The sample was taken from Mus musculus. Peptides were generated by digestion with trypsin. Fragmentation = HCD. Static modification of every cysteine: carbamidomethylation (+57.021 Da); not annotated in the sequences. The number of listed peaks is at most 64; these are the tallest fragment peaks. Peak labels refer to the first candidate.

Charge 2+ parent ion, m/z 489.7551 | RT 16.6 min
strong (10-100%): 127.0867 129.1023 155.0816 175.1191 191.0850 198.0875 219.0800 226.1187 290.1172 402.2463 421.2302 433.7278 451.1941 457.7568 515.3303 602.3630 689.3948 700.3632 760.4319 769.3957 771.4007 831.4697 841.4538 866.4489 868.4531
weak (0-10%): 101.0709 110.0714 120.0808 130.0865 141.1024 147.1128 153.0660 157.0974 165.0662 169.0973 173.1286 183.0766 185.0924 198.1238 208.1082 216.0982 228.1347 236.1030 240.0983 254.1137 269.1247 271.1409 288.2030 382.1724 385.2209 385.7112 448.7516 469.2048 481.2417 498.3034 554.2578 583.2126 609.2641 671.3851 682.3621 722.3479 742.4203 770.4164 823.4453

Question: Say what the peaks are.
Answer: y(1) (175.12); y(2) (288.20); y(3) (402.25); y(4) (515.33); y(5) (602.36); y(6) (689.39); y(7) (760.43); y(8) (831.47); b(2) (219.08); b(3) (290.12); y(3)-17 (385.22); y(4)-17 (498.30); y(6)-18 (671.39); y(7)-18 (742.42); b(2)-64 (155.08); b(3)-64 (226.12); a(2) (191.09); precursor-64^2+ (457.76); precursor-17^2+ (481.24); int. LN (228.13)

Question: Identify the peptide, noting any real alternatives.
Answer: M[Oxidation]AASSLNIR, 99%

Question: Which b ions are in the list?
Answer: b2 and b3.

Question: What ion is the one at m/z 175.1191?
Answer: Ion: y(1). m/z: 175.1191. Corresponds to the last residue (R), charge 1+.

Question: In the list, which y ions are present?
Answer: y1, y2, y3, y4, y5, y6, y7 and y8.